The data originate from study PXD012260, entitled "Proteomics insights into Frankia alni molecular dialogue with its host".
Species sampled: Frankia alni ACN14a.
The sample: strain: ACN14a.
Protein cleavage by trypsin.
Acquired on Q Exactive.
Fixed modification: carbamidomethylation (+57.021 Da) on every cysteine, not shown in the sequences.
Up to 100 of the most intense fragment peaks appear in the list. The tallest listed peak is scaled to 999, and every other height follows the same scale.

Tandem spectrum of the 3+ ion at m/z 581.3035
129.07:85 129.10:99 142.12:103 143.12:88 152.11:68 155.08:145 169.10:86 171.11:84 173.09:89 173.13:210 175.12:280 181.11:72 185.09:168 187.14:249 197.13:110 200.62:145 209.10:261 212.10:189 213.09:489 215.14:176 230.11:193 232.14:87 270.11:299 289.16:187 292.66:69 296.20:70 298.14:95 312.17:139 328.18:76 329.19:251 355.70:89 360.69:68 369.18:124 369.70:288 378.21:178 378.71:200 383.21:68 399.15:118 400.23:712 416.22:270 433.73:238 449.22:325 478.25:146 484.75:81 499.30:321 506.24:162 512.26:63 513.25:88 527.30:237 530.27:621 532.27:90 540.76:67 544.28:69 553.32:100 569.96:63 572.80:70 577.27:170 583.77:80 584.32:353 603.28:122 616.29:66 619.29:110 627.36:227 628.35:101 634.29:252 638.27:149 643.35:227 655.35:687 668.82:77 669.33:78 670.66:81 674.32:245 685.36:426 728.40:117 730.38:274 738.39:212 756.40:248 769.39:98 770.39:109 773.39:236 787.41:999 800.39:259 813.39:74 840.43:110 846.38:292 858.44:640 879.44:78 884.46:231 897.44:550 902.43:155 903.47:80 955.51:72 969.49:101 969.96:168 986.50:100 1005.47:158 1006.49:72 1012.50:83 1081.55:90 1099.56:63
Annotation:
* 175.12 = y1
* 232.14 = y2
* 329.19 = y3
* 416.22 = y4
* 530.27 = y5
* 643.35 = y6
* 730.38 = y7
* 787.41 = y8
* 858.44 = y9
* 986.50 = y10
* 544.28 = y11^2
* 527.30 = b5
* 584.32 = b6
* 292.66 = b6^2
* 655.35 = b7
* 328.18 = b7^2
* 756.40 = b8
* 378.71 = b8^2
* 884.46 = b9
* 955.51 = b10
* 478.25 = b10^2
* 1012.50 = b11
* 1099.56 = b12
* 312.17 = y3-17
* 512.26 = y5-18
* 513.25 = y5-17
* 769.39 = y8-18
* 770.39 = y8-17
* 840.43 = y9-18
* 969.49 = y10-17
* 484.75 = y10-18^2
* 738.39 = b8-18
* 369.70 = b8-18^2
* 433.73 = b9-18^2
* 1081.55 = b12-18
* 627.36 = a7
* 129.07 = internal-GA
* 143.12 = internal-LG-28
* 155.08 = internal-PG
* 171.11 = internal-LG
* 173.09 = internal-AT
* 185.09 = internal-SP
* 212.10 = internal-TQ-18
* 230.11 = internal-TQ
Likeliest peptide: RALGEGATQAGSLNSPGR, almost certain
PTMs: none
Elemental formula: C70H120N26O26
Precursor error: +1.1 ppm
Intensity explained: 49%
Backbone bonds with an ion: 13 of 17
Observed mass: 1740.889 Da
Residues whose order the peaks leave open: R1-E5
Further peaks fit a co-eluting peptide: HAPAEAGPDPDGEVPAGR [z=3] - b2 209.10, y4 400.23, y5 499.30, b5 506.24, b6 577.27, b7 634.29, y7 685.36, y8 800.39, b9 846.38, y9 897.44